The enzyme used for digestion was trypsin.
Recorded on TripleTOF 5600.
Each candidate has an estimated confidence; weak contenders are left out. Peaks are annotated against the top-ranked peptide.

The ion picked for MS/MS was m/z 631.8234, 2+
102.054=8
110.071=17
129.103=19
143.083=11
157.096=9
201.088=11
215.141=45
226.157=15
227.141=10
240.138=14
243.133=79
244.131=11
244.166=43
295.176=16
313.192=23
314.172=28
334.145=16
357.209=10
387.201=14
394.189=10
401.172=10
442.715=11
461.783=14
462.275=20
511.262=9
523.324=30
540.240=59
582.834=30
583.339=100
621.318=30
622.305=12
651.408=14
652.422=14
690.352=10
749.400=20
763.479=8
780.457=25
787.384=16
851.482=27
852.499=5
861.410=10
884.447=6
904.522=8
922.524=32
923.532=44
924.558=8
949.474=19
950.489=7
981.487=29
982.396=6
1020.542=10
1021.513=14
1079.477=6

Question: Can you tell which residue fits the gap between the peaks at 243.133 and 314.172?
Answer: Spacing 71.039 -> alanine (A), residue mass 71.037.

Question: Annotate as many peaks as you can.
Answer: 244.166 [y2], 749.400 [y6], 949.474 [y8], 243.133 [b2], 314.172 [b3], 852.499 [b8], 129.103 [y1-18], 226.157 [y2-18], 227.141 [y2-17], 313.192 [y3-98], 523.324 [y5-98], 651.408 [y6-98], 780.457 [y7-98], 861.410 [y7-17], 922.524 [y9-98], 215.141 [a2], 582.834 [precursor-98^2], 143.083 [int AA], 201.088 [int EA], 102.054 [Imm-E]

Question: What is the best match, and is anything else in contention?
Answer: LEAAEKPLS(+79.97)PK (prob. 99%)

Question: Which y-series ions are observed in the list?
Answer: y2, y6 and y8.